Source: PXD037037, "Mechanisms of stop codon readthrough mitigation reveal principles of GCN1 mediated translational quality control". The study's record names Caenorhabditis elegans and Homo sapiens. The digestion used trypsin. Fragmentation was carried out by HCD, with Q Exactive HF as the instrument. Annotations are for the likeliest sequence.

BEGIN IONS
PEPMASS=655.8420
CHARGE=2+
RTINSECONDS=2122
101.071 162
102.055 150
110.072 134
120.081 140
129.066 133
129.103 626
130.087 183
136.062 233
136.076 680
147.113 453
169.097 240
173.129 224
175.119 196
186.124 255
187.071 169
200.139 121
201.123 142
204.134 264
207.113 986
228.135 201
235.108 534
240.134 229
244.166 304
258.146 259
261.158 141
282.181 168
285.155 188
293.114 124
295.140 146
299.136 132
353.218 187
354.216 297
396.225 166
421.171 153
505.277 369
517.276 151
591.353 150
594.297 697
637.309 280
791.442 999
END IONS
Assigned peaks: y1 147.113, y6 791.442, y6++ 396.225, b2 235.108, b4 421.171, y1-H2O 129.103, y1-NH3 130.087, y2-NH3 258.146, a2 207.113, internal-PAK(cam) 354.216, internal-PAK(cam)Y 517.276, imm Q 101.071, imm E 102.055, imm Y 136.076
Putative peptide: AYEGVPAK(cam)YQK (35%); anything else (65%)
Neutral mass: 1309.669 Da